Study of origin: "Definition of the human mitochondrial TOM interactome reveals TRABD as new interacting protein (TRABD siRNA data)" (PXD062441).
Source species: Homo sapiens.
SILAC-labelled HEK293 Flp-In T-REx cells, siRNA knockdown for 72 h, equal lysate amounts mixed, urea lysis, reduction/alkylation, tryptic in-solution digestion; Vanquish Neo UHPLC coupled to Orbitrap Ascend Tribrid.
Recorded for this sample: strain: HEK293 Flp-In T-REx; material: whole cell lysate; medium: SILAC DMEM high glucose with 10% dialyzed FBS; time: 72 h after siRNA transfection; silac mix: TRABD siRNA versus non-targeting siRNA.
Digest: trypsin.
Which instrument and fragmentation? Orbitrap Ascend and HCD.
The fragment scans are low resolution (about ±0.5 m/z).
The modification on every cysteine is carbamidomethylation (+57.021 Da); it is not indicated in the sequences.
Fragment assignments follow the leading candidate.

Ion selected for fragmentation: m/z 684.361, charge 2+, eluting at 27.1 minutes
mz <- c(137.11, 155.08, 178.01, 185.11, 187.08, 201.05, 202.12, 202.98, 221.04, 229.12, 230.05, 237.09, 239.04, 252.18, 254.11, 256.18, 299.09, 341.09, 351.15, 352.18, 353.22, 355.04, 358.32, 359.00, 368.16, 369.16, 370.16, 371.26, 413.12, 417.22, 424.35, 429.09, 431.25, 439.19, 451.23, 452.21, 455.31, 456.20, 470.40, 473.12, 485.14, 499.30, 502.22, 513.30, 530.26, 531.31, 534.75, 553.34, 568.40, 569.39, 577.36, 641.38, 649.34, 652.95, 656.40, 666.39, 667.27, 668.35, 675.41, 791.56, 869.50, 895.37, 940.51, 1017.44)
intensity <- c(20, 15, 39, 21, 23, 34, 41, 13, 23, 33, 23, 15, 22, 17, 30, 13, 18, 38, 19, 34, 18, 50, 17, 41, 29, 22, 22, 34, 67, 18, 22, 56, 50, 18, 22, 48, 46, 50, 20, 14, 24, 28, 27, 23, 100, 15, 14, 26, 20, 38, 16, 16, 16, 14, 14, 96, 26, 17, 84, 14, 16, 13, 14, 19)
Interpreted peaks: 185.11 is y1, 252.18 is a2, 351.15 is b3, 431.25 is b4-NH3, 499.30 is y5, 577.36 is b5, 675.41 is prec-H2O 2+, 791.56 is y7, 869.50 is b7, 940.51 is b8, 1017.44 is y9
Peptide call: R(+10.01)LAPEYEAAATR(+10.01)
Match confidence: 30%